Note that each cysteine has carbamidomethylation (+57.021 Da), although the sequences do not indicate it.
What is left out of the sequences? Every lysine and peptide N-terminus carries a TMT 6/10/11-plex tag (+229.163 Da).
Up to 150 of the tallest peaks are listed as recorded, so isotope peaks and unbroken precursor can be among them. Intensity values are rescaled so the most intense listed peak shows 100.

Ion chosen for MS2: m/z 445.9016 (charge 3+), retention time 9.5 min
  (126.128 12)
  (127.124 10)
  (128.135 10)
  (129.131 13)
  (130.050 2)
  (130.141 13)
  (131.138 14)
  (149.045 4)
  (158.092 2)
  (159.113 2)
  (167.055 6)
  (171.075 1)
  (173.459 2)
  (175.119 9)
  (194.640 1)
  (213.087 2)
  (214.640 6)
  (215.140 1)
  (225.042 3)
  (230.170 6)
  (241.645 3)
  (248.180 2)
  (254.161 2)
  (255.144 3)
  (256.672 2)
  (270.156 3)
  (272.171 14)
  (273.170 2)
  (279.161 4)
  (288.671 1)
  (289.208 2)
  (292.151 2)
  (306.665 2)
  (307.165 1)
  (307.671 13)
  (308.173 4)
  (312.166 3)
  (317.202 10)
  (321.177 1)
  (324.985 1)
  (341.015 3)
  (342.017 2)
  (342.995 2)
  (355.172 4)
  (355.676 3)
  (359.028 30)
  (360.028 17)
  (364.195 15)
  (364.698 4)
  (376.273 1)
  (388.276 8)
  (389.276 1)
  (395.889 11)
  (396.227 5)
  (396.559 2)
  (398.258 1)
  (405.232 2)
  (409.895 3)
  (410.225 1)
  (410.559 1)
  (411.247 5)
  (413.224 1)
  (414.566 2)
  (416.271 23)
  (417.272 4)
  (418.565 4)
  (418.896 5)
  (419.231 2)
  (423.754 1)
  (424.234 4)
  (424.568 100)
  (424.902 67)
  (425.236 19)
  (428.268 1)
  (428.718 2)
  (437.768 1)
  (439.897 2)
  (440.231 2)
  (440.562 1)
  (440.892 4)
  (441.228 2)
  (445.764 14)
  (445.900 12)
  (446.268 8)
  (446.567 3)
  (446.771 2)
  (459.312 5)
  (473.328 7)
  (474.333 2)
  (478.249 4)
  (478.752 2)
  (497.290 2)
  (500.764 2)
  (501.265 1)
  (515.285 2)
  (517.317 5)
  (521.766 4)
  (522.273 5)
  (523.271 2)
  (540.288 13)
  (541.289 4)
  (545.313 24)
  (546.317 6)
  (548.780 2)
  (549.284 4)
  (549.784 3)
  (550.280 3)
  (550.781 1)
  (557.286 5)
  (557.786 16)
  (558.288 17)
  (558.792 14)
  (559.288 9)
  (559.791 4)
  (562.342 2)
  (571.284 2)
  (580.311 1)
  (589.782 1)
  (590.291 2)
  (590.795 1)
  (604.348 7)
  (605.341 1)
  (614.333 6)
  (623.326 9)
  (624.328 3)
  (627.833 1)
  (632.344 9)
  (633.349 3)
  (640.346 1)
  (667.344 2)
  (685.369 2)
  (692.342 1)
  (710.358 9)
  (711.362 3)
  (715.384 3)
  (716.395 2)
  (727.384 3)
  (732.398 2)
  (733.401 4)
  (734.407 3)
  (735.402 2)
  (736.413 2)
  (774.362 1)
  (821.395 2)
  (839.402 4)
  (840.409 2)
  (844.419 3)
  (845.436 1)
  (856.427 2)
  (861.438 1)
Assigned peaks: 424.568 (prec-CH4SO^3); 424.902 (prec-CH4SO^3 13C); 545.313 (b(3)); 416.271 (b(2)); 425.236 (prec-CH4SO^3 13C2); 272.171 (y(2)); 131.138 (reporter ion); 130.141 (reporter ion); 540.288 (y(4)-NH3); 129.131 (reporter ion); 126.128 (reporter ion); 445.900 (prec^3); 127.124 (reporter ion); 128.135 (reporter ion); 317.202 (b(1)); 175.119 (y(1)); 632.344 (b(4)); 388.276 (a(2)); 604.348 (a(4)); 230.170 (whole tag); 214.640 (y(3)^2); 546.317 (b(3) 13C); 614.333 (b(4)-H2O); 411.247 (y(3)-NH3); 517.317 (a(3)); 417.272 (b(2) 13C); 279.161 (y(4)^2); 541.289 (y(4)-NH3 13C); 270.156 (y(4)-H2O^2); 255.144 (y(2)-NH3); 715.384 (b(5)-CH4SO); 633.349 (b(4) 13C); 844.419 (b(6)-CH4SO); 727.384 (y(6)-CH4SO); 289.208 (a(1)); 254.161 (y(2)-H2O); 856.427 (y(7)-CH4SO); 158.092 (y(1)-NH3); 440.231 (prec-H2O^3 13C); 439.897 (prec-H2O^3); 215.140 (y(3)^2 13C); 774.362 (y(6)-NH3); 428.268 (y(3)); 440.562 (prec-H2O^3 13C2); 398.258 (b(2)-H2O); 389.276 (a(2) 13C)
Sequence: SVESM[Oxidation]ERPR (confident, 99%)
Modified residues: oxidation on M5 | Calculated mass: 1334.6815 Da | Error: +1.1 ppm | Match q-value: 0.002 | Measured neutral mass: 1334.683 Da | Order not shown by the fragments: none

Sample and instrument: Species sampled: Arabidopsis thaliana. Sample conditions: material: seedling. Digestion enzyme: trypsin. The peptide ions were fragmented by HCD; the mass spectrometer was Q Exactive.